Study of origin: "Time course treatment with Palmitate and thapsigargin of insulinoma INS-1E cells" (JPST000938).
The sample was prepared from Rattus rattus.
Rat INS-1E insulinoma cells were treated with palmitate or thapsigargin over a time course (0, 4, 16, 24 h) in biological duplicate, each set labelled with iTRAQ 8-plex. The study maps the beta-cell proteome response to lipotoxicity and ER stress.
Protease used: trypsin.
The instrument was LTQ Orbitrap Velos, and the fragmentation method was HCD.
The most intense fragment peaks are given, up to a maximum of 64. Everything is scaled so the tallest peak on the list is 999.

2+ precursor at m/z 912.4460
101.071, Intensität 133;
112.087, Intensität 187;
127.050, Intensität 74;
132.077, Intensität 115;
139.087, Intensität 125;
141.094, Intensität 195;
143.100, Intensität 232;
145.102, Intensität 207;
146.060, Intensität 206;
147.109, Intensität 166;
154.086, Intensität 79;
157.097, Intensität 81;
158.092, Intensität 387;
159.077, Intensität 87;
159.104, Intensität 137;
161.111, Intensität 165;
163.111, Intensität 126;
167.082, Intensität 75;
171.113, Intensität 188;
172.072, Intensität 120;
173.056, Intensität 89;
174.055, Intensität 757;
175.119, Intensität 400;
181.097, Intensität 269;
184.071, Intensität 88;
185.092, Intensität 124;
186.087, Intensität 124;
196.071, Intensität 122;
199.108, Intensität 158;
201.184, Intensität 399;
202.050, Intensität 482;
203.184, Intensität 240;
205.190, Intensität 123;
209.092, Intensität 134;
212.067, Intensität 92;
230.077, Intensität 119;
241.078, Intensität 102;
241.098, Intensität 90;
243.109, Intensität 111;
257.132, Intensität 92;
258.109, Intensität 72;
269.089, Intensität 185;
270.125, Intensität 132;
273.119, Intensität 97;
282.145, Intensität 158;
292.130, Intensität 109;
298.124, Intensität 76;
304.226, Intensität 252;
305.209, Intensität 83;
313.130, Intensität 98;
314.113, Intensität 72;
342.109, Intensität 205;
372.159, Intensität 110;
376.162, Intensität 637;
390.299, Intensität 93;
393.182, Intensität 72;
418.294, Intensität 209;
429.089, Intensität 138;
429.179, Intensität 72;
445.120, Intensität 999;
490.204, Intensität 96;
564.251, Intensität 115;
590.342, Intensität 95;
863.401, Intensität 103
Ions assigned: 175.12 y1 | 393.18 y2 | 564.25 y4 | 863.40 y7 | 418.29 b1 | 590.34 b3 | 158.09 y1-NH3 | 376.16 y2-NH3 | 490.20 y3-NH3 | 390.30 a1 | 101.07 imm. Q | 112.09 imm. R-NH3 | 305.21 cleaved tag
ID: (+304.21)-IGDGGQEPTTGNW(+31.99)R
How sure: 0.40
Alternative assignments: other (prob. 0.60)
Observed mass: 1822.877 Da